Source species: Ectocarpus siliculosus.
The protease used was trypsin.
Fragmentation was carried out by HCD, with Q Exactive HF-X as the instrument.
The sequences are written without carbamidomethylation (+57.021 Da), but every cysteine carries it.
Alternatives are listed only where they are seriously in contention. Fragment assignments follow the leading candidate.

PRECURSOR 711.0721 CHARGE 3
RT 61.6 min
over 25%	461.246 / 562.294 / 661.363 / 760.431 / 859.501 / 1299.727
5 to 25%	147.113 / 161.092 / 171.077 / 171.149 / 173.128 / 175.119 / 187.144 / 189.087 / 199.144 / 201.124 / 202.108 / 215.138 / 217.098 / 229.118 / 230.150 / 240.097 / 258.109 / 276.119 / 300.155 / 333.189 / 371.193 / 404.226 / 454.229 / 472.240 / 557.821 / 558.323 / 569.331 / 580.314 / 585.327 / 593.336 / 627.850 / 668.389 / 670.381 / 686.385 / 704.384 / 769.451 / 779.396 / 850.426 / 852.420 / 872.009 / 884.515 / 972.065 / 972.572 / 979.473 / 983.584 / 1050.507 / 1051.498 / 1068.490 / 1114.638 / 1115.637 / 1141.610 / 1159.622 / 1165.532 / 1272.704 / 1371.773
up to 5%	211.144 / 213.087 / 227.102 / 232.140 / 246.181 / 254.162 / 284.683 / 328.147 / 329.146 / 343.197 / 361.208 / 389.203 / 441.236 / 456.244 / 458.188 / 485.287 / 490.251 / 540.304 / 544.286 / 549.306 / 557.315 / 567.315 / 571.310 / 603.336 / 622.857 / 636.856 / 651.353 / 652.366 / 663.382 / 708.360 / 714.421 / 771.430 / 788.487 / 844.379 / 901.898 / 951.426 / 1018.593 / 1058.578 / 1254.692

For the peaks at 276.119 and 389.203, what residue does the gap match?
A residue mass of 113.084, that of leucine or isoleucine (L/I), matches the observed gap of 113.084.

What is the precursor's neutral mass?
In daltons, 2130.194, from (m/z − 1.00728) × 3.

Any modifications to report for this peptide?
No reportable modification.

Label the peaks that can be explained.
562.294 [y6], 661.363 [y7], 461.246 [y5], 760.431 [y8], 859.501 [y9], 1299.727 [y13], 258.109 [b3-H2O], 371.193 [b4-H2O], 1159.622 [b11], 1272.704 [b12], 230.150 [int TK], 201.124 [int SI], 171.149 [int VV-CO], 686.385 [b13 2+], 175.119 [y1], 404.226 [y4], 189.087 [b2], 199.144 [int VV], 1371.773 [b13], 1141.610 [b11-H2O], 972.572 [y19 2+ isotope], 161.092 [a2], 872.009 [y17 2+], 215.138 [int IT], 580.314 [b11 2+], 627.850 [b12-H2O 2+], 173.128 [int SI-CO], 472.240 [b5-H2O], 585.327 [b6-H2O], 276.119 [b3], 187.144 [int IT-CO], 333.189 [y3], 171.077 [b2-H2O], 704.384 [b7], 972.065 [y19 2+], 389.203 [b4], 714.421 [y14 2+], 571.310 [b11-H2O 2+], 490.251 [b5], 603.336 [b6], 361.208 [a4], 540.304 [int PETIV], 227.102 [int PE], 636.856 [b12 2+], 328.147 [int PET], 232.140 [y2], 441.236 [int PETI], 456.244 [int TKPE], 1058.578 [b10], 1254.692 [b12-H2O], 544.286 [y6-H2O]

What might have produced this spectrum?
- TSSITLTKPETIVVVTGATGR [very high, 99%]